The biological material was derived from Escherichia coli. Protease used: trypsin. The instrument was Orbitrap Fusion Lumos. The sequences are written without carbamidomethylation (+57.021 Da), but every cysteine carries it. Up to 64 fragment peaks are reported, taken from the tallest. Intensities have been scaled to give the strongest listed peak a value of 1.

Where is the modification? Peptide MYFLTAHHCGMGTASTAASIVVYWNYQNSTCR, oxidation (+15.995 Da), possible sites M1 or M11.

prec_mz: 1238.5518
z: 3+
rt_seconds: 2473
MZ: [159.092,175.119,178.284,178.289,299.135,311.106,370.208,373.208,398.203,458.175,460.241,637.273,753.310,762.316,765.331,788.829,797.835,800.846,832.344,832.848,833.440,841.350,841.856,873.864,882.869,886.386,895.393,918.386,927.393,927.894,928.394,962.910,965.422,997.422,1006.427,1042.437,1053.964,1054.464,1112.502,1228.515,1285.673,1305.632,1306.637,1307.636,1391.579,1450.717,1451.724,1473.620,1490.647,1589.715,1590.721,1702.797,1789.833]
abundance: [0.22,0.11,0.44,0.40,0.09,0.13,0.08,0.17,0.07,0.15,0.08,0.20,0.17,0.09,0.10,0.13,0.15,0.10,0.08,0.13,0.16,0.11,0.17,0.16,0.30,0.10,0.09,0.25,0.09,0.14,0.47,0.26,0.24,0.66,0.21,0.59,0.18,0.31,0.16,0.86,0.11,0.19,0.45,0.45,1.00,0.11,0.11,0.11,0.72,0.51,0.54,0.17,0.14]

When tested against b2 at 311.106 and b3 at 458.175, the placement at M1 holds and the placement at M11 does not. So it is M1: M[Oxidation]YFLTAHHCGMGTASTAASIVVYWNYQNSTCR.

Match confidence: 0.98
Peak identities:
| m/z | ion |
|---|---|
| 175.119 | y1 +R |
| 637.273 | y5 |
| 765.331 | y6 +Q |
| 928.394 | y7 +Y |
| 1042.437 | y8 +N |
| 1228.515 | y9 +W |
| 1391.579 | y10 +Y |
| 1490.647 | y11 +V |
| 1589.715 | y12 +V |
| 1702.797 | y13 +I |
| 1789.833 | y14 +S |
| 311.106 | b2 +M[Oxidation]Y |
| 458.175 | b3 +F |
| 762.316 | b13^2+ |
| 797.835 | b14^2+ +A |
| 841.350 | b15^2+ +S |
| 927.393 | b17^2+ +TA |
| 962.910 | b18^2+ +A |
| 1006.427 | b19^2+ +S |
| 1112.502 | b21^2+ +IV |
| 1473.620 | y11-NH3 |
| 753.310 | b13-H2O^2+ |
| 788.829 | b14-H2O^2+ |
| 832.344 | b15-H2O^2+ |
| 882.869 | b16-H2O^2+ |
| 918.386 | b17-H2O^2+ |
| 997.422 | b19-H2O^2+ |
| 1053.964 | b20-H2O^2+ |
| 159.092 | imm. W |
| 832.848 | b15-H2O^2+ isotope |
| 841.856 | b15^2+ isotope |
| 927.894 | b17^2+ isotope |
| 1054.464 | b20-H2O^2+ isotope |
| 1590.721 | y12 isotope |